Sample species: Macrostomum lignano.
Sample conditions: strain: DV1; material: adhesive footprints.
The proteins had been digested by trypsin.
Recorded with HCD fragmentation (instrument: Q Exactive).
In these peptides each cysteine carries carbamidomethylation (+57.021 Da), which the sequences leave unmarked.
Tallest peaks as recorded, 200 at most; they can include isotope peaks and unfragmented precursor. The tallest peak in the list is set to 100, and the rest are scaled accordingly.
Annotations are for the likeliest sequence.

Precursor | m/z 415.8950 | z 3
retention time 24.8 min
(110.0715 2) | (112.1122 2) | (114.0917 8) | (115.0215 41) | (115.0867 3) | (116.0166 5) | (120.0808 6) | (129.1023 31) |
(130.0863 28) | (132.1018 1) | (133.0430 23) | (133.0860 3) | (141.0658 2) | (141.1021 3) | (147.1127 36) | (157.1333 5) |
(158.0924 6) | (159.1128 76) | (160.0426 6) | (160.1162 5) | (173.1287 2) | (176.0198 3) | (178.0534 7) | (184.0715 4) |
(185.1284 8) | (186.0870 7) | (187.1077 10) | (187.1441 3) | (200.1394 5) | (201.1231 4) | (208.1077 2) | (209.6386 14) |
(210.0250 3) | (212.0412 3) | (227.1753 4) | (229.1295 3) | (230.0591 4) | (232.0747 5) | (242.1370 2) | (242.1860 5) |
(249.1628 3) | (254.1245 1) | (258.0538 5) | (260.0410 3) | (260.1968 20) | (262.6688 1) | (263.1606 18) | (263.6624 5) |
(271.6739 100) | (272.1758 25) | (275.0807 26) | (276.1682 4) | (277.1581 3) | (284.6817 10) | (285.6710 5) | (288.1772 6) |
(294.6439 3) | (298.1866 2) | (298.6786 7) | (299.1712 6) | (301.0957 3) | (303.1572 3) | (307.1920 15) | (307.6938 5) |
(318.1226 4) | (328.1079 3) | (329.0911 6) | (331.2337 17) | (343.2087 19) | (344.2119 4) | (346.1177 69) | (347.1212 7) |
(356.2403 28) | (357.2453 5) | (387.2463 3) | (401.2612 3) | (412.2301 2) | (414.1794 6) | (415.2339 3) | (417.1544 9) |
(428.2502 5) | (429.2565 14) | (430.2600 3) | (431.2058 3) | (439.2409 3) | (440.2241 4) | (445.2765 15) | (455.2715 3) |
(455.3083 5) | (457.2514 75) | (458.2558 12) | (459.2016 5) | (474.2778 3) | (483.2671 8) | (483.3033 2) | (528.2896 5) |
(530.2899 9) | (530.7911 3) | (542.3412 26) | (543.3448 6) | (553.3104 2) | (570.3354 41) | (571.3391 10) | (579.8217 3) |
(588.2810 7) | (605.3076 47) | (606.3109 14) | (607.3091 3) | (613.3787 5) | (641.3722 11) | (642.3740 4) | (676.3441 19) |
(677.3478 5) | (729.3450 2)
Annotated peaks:
129.10,y1-H2O+
130.09,y1-NH3+
133.04,Imm-C(cam)
147.11,y1+
157.13,internal-IA-CO
158.09,internal-NA-CO
159.11,a2+
160.12,a2+ isotope
185.13,internal-IA
186.09,internal-NA
187.11,b2+
229.13,b4++
232.07,internal-AC
242.19,y2-H2O+
260.20,y2+
275.08,internal-CN
277.16,b5-NH3++
285.67,b5++
294.64,y5-NH3++
299.17,internal-NIA
303.16,y5++
331.23,y3+
343.21,b3+
344.21,b3+ isotope
346.12,internal-ACN
347.12,internal-ACN isotope
417.15,internal-ACNA
428.25,y4-NH3+
429.26,a4+
430.26,a4+ isotope
439.24,b4-H2O+
440.22,b4-NH3+
445.28,y4+
455.27,internal-RNIA
457.25,b4+
458.26,b4+ isotope
459.20,internal-NIAC
483.30,internal-VRNI
530.29,y9++
530.79,y9++ isotope
542.34,a5+
543.34,a5+ isotope
553.31,b5-NH3+
570.34,b5+
571.34,b5+ isotope
579.82,y10++
588.28,y5-NH3+
605.31,y5+
606.31,y5+ isotope
607.31,y5+ 2nd isotope
613.38,a6+
641.37,b6+
642.37,b6+ isotope
676.34,y6+
677.35,y6+ isotope
Top candidate: SVRNIACNALK
Confidence: 99%
Mods: only the fixed ones
Mass error: -2.2 ppm
Bond coverage: 10 of 10
Protein: GON domain-containing protein (A0A1I8G1P9)
Position in protein: 2515-2525
Organism: Macrostomum lignano
Observed mass: 1244.663 Da
Stretches of unproven order: none